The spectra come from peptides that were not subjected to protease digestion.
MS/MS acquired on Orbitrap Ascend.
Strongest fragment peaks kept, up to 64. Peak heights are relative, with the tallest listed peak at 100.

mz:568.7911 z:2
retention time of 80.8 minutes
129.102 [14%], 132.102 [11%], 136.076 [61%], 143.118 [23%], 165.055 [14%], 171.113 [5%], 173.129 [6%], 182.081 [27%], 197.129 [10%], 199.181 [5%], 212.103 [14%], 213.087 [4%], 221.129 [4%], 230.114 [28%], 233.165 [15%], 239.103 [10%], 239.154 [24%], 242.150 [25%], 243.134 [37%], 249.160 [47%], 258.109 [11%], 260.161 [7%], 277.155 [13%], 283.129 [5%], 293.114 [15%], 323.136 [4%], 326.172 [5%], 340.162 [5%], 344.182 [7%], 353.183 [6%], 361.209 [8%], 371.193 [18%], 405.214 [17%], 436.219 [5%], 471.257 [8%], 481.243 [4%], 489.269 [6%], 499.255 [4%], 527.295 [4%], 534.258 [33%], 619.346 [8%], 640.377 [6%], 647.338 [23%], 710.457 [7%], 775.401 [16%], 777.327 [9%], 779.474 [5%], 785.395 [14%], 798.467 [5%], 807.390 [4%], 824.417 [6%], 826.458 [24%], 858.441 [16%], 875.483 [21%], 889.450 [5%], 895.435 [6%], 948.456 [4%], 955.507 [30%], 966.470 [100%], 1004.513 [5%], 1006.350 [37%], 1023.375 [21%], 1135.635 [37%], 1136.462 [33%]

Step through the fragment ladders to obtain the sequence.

The 2+ precursor at m/z 568.7911 corresponds to a neutral mass of 1135.568 Da.

Reading from the C-terminal end, the y series starts at water plus a proton (19.018):
y1 182.081: +163.063 = Y
y ion 895.435: +713.354 = an unresolved gap
y ion 966.470: +71.035 = A
The gap from the last y ion to the whole peptide (MH+) is 170.10, which corresponds to tentatively A + V, or G + L/I, order unknown

The b series goes from the N-terminus, and its starting value is a proton (1.007):
b2 171.113: +170.106 = tentatively A + V, or G + L/I, order unknown
b3 242.150: +71.037 = A
b4 371.193: +129.043 = E
b5 527.295: +156.102 = R
b6 640.377: +113.082 = L/I
b7 826.458: +186.081 = W
b8 955.507: +129.049 = E
From the final b ion to the whole peptide (MH+ minus water): 163.06 = Y

The steps fix [gap 170.106]AERLWEY, where a mass stands for residues that they leave open. Leu and Ile weigh the same, so both are written L.

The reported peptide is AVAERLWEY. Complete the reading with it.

- AV: calculated 170.106, observed 170.106
The peptide's calculated mass is 1135.566 Da.

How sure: confident
Ions assigned:
m/z 182.081: y1 +Y
m/z 895.435: y6
m/z 966.470: y7 +A
m/z 171.113: b2 +AV
m/z 242.150: b3 +A
m/z 371.193: b4 +E
m/z 527.295: b5 +R
m/z 640.377: b6 +L
m/z 826.458: b7 +W
m/z 955.507: b8 +E
m/z 293.114: y2-H2O
m/z 948.456: y7-H2O
m/z 353.183: b4-H2O
m/z 143.118: a2
m/z 798.467: a7
m/z 136.076: imm Y
Probable second peptide in the scan: YLQEIQTQL (2+), giving y1 132.102, y2 260.161, b2 277.155, y3 361.209, b3 405.214, y4 489.269, b4 534.258, b5 647.338, b6 775.401, b8 1004.513